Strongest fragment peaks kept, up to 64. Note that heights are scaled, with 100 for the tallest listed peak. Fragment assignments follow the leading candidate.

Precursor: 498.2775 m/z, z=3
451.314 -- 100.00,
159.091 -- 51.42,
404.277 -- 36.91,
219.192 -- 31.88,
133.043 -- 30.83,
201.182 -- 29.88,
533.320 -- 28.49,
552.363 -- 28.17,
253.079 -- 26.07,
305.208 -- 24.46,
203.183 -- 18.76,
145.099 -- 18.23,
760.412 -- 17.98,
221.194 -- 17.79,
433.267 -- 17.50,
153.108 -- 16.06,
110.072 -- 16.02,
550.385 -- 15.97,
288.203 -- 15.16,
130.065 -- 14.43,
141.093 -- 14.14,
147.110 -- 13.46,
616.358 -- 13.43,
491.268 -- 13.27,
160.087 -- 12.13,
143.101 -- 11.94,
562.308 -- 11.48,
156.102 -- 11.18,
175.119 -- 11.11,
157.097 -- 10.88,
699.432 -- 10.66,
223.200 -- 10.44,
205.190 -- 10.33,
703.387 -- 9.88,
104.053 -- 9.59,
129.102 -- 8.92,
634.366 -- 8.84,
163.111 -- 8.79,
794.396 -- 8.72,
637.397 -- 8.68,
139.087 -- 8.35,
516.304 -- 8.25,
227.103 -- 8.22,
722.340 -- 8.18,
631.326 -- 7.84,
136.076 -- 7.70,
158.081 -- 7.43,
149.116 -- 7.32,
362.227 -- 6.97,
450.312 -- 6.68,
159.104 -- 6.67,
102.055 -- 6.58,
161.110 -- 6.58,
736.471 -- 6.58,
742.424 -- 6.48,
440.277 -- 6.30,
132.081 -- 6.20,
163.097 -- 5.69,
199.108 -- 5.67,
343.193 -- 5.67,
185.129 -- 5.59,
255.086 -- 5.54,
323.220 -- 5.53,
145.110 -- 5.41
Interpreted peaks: 102.055 -> E immonium, 133.043 -> C(cam) immonium, 305.208 -> intact tag, 404.277 -> b1, 451.314 -> y1, 533.320 -> b2, 552.363 -> y2, 616.358 -> b3-18, 634.366 -> b3, 699.432 -> y3, 794.396 -> b4
Peptide matches:
  [iTRAQ8plex]-VETC[Carbamidomethyl]FTK[iTRAQ8plex] (99%)
PTMs: an iTRAQ 8-plex tag on the N-terminus, carbamidomethylation on C4 and an iTRAQ 8-plex tag on K7; Calculated mass: 1491.8217 Da; Precursor mass error: -7.4 ppm; Intensity explained: 32%; Bonds covered: 6 of 6; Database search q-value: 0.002; Protein's organism: Penaeus vannamei; Precursor neutral mass: 1491.811 Da; Stretches of unproven order: none

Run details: Species sampled: Penaeus vannamei. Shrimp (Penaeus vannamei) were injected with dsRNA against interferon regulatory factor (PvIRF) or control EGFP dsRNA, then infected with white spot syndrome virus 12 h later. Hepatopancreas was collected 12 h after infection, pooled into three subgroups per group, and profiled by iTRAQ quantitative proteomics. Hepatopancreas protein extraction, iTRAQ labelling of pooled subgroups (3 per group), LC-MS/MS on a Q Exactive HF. Digestion protease: trypsin. The spectra were recorded on Q Exactive HF.